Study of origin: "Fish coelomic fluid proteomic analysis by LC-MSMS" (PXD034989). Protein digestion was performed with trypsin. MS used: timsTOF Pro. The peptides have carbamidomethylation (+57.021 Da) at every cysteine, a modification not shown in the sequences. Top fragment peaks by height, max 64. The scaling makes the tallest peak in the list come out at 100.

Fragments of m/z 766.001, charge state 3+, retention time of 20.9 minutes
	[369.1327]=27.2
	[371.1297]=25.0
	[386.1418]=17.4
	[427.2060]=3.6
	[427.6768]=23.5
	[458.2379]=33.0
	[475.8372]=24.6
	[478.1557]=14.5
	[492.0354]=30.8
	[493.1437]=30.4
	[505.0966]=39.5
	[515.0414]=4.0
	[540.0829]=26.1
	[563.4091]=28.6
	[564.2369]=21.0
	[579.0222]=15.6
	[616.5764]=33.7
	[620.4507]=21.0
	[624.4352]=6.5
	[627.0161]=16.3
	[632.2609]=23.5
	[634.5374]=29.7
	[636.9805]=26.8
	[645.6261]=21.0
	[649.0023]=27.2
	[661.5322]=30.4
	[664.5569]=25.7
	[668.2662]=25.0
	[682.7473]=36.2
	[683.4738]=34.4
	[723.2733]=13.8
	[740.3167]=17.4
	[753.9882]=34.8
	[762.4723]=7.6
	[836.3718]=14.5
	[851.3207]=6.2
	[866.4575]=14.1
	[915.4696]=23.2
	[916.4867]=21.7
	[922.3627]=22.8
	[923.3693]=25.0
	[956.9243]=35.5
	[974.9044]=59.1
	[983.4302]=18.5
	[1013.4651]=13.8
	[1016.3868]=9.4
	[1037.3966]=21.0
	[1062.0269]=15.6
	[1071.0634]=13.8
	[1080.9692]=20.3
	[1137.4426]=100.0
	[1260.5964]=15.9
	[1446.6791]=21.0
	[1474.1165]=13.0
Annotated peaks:
* 915.4696 = y8
* 458.2379 = y8^2
* 1260.5964 = y11 +TED
* 369.1327 = b3 +HCA
* 723.2733 = b6 +PPC
* 851.3207 = b7 +Q
* 922.3627 = b8 +A
* 1137.4426 = b10 +NT
* 974.9044 = b17^2
* 1013.4651 = y9-NH3
* 682.7473 = b12-NH3^2
* 923.3693 = b8 M+1
Peptide call: HCAPPCQANTEDPGYHISNK [90%]
PTMs: only the fixed ones | Elemental formula: C95H142N30O33S2 | Calculated monoisotopic mass: 2294.9797 Da | Residues the ladder does not order: H1-A3, P4-C6, E11-D12, P13-I17, S18-K20